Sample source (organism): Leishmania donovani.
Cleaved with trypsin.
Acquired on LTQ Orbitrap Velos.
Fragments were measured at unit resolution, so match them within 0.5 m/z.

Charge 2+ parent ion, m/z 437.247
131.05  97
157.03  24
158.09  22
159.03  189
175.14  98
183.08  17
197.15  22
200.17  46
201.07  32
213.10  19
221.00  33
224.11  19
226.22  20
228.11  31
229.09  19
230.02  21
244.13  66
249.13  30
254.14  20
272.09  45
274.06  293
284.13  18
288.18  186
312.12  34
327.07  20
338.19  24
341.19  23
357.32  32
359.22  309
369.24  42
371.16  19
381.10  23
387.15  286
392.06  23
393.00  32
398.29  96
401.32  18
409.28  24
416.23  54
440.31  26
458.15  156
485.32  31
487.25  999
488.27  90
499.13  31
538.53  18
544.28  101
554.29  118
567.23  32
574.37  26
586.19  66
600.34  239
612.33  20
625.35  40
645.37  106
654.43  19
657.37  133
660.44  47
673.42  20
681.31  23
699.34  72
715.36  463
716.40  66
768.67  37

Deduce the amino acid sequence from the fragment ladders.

The neutral mass of the precursor (m/z 437.247, 2+) is 872.479 Da.

With water plus a proton (19.018) as the starting point, the y ladder from the C-terminus reads:
y1 175.14: +156.12 = R
y2 288.18: +113.04 = L/I
y3 416.23: +128.05 = K/Q
y4 487.25: +71.02 = A
y5 600.34: +113.09 = L/I
y6 715.36: +115.02 = D
Delta mass, final y ion to intact peptide (MH+): 158.13 = tentatively A + S, or G + T, order unknown

b ladder from the N-terminus, baseline proton = 1.007:
b2 159.03: +158.02 = tentatively A + S, or G + T, order unknown
b3 274.06: +115.03 = D
b4 387.15: +113.09 = L/I
b5 458.15: +71.00 = A
b6 586.19: +128.04 = K/Q
b7 699.34: +113.15 = L/I
How far from the last b ion to MH+ minus water? 156.14 = R

From these steps alone: [gap 158.02]DLA(K/Q)LR. L stands for leucine or isoleucine, which have the same mass.

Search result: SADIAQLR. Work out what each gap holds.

158.02 Da is SA, whose residues add up to 158.069.
Its calculated mass is 872.472 Da, and the precursor gives 872.479.

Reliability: secure, 99%
Peak labels: y1 = 175.14, y2 = 288.18, y3 = 416.23, y4 = 487.25, y4 2+ = 244.13, y5 = 600.34, y6 = 715.36, b2 = 159.03, b3 = 274.06, b4 = 387.15, b5 = 458.15, b6 = 586.19, b7 = 699.34, y1-H2O = 157.03, y3-H2O = 398.29, b4-H2O = 369.24, b7-H2O = 681.31, a2 = 131.05, y4 13C = 488.27, y6 13C = 716.40